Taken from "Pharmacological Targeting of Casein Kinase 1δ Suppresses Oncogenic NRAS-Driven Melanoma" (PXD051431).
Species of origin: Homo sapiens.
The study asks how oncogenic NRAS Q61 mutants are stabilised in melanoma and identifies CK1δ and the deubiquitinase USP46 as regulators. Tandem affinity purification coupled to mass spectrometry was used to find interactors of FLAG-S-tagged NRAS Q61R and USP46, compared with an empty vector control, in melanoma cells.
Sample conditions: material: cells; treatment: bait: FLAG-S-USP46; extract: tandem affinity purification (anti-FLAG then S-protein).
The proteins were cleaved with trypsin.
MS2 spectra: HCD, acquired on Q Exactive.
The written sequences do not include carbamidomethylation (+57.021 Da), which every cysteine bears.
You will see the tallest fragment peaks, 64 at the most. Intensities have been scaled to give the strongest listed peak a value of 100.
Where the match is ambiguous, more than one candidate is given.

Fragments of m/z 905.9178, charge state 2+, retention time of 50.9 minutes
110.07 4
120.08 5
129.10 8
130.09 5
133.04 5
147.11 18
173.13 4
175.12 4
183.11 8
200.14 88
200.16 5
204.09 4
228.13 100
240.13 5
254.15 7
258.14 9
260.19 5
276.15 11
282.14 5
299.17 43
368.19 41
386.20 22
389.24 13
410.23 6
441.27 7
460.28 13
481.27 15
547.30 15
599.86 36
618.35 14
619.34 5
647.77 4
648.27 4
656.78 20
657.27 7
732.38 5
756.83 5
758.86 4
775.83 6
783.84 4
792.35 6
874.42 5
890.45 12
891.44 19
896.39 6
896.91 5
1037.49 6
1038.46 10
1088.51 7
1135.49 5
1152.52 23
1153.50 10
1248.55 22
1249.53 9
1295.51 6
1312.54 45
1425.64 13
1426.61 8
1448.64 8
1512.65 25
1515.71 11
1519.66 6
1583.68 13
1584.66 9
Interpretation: NIASICN(+0.98)M(+15.99)GTNASALEK 0.50; alternatively NIASICNM(+15.99)GTN(+0.98)ASALEK 0.40
Positional isomers that this scan does not fully resolve.
From protein: Ubiquitin carboxyl-terminal hydrolase 46 (USP46, P62068)
Measured neutral mass: 1809.821 Da
Ion assignments (top candidate):
y1-H2O+ 129.10
y1-NH3+ 130.09
immonium C(cam) 133.04
y1+ 147.11
a2+ 200.14
b2+ 228.13
y2-H2O+ 258.14
y2+ 276.15
b3-NH3+ 282.14
b3+ 299.17
b4-H2O+ 368.19
b4+ 386.20
y3+ 389.24
y4+ 460.28
b5-H2O+ 481.27
y5+ 547.30
y6+ 618.35
y12-H2O++ 647.77
y12-NH3++ 648.27
y12++ 656.78
y7+ 732.38
y14++ 756.83
y15-NH3++ 783.84
y15++ 792.35
y9+ 890.45
precursor-H2O++ 896.91
y10+ 1037.49
y11-NH3+ 1135.49
y11+ 1152.52
y12-CH4SO+ 1248.55
y12-NH3+ 1295.51
y12+ 1312.54
y13+ 1425.64
y14+ 1512.65
y15+ 1583.68